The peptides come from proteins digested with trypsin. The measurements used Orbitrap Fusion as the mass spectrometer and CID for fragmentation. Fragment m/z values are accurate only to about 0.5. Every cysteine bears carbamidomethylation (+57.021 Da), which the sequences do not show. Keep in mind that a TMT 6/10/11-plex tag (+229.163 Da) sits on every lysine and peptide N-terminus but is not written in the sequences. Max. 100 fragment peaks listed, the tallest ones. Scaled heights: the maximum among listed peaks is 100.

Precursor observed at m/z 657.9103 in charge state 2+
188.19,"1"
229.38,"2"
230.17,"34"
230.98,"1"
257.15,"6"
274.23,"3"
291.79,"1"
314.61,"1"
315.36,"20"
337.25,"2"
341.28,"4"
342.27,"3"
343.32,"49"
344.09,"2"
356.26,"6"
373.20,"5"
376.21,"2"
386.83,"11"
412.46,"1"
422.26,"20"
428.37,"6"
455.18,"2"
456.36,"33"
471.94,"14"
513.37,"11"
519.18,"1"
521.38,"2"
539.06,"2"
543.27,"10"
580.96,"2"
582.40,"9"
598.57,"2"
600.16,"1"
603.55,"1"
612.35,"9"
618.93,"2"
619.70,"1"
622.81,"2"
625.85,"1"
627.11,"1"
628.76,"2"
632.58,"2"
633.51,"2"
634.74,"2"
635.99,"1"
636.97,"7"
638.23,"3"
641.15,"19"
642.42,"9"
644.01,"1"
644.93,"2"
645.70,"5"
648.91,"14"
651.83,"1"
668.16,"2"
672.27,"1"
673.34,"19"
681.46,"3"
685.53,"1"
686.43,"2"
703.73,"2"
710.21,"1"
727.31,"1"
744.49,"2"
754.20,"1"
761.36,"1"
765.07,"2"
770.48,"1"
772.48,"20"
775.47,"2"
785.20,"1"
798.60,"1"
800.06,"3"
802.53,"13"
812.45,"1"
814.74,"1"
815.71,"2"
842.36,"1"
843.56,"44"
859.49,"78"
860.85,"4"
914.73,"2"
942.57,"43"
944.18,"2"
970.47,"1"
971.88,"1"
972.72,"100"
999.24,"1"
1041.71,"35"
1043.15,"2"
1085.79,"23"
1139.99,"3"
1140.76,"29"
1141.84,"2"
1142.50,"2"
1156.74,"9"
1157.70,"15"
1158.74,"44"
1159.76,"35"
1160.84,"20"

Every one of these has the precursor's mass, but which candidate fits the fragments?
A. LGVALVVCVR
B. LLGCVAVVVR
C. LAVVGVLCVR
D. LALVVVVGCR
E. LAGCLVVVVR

LLGCVAVVVR, option B. Matches among the b and y ions: 7 for A, 17 for B, 9 for C, 3 for D and 12 for E.

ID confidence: very high
Peak assignments:
257.15	y2-17
274.23	y2
315.36	a1
343.32	b1
356.26	y3-17
373.20	y3
428.37	a2
456.36	b2
513.37	b3
543.27	y5
642.42	y6
648.91	prec-18^2
673.34	b4
744.49	a5
772.48	b5
802.53	y7
843.56	b6
859.49	y8
942.57	b7
972.72	y9
1041.71	b8
1140.76	b9
1141.84	b9 13C